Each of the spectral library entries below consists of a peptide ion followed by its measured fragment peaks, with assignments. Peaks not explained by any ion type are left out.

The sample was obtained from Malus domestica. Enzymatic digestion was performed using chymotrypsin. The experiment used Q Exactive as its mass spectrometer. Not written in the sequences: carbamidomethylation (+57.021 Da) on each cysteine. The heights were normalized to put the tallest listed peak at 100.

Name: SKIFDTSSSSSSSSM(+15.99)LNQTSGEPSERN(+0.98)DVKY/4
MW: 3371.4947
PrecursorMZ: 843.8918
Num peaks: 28
235.076 7 internal SM(+15.99)
263.105 6 internal FD
310.179 26 y_2
329.219 8 b_3
409.248 26 y_3
476.295 14 b_4
524.272 9 y_4
591.323 8 b_5
700.295 17 internal PSERN(+0.98)D
741.848 26 y_13²⁺
779.386 14 b_7
854.388 10 y_15-NH3²⁺
866.428 6 b_8
935.447 6 b_9-H2O
993.445 14 y_8-H2O
1022.483 10 b_10-H2O
1040.490 16 b_10
1091.505 6 y_9-NH3
1108.537 100 y_9
1123.998 16 b_22-H2O²⁺
1127.526 21 b_11
1294.587 24 y_11
1301.586 13 b_13
1370.616 9 b_14-H2O
1381.619 59 y_12
1482.668 28 y_13
1724.799 71 y_15
2071.935 33 y_18
Estimated probability: 95%